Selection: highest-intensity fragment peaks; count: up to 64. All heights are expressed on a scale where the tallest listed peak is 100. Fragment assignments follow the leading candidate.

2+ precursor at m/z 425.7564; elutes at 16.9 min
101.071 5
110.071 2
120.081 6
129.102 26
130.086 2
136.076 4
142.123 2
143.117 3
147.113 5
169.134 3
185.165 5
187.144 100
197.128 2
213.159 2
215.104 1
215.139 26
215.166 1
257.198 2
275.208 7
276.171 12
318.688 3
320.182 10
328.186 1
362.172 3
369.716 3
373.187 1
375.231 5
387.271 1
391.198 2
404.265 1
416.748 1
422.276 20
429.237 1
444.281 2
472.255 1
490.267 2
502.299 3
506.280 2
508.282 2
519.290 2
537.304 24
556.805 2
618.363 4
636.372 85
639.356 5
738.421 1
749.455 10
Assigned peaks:
147.11: y1
275.21: y2
422.28: y3
537.30: y4
636.37: y5
318.69: y5(2+)
749.46: y6
375.23: y6(2+)
215.14: b2
429.24: b4
129.10: y1-H2O
130.09: y1-NH3
257.20: y2-H2O
404.27: y3-H2O
519.29: y4-H2O
618.36: y5-H2O
197.13: b2-H2O
187.14: a2
416.75: precursor-H2O(2+)
185.17: int LV-CO
213.16: int LV
215.10: int VD
276.17: int FK
328.19: int LVD
362.17: int VDF
391.20: int DFK
490.27: int VDFK
120.08: F immonium
Best hit: TLVDFKK
ID confidence: confident
Modifications: none; Elemental formula: C40H67N9O11; Calculated mass: 849.4960 Da; Error: +2.6 ppm; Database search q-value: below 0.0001; Protein match: ABC transporter ATPase (Celly_2606, F0R9S8); Location: 113-119; Neutral mass: 849.498 Da; Order taken from the database: none

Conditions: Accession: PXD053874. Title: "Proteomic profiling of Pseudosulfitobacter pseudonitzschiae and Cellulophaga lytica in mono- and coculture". The study's record names Cellulophaga lytica and Pseudosulfitobacter pseudonitzschiae. The sample: material: cells from agar colonies; medium: RMAR agar (1.2% agar). Protease: trypsin. MS instrument: Orbitrap Exploris 480 | fragmentation: HCD.